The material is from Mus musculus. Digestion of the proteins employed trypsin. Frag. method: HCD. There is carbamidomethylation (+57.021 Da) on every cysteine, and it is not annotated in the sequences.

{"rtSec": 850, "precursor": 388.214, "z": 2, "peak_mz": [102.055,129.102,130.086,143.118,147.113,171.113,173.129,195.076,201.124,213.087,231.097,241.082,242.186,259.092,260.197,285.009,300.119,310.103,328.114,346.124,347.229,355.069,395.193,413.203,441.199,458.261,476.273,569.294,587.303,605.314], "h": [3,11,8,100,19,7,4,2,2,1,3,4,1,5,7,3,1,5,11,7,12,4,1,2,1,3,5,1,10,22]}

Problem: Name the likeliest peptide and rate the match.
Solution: GIEESLK (very high, 99%)

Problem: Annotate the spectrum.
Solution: 102.055 is imm(E) | 129.102 is y1-18 | 130.086 is y1-17 | 143.118 is a2 | 147.113 is y1 | 171.113 is b2 | 173.129 is SL-28 internal | 201.124 is SL internal | 231.097 is EE-28 internal | 241.082 is EE-18 internal | 242.186 is y2-18 | 259.092 is EE internal | 260.197 is y2 | 328.114 is EES-18 internal | 346.124 is EES internal | 347.229 is y3 | 458.261 is y4-18 | 476.273 is y4 | 587.303 is y5-18 | 605.314 is y5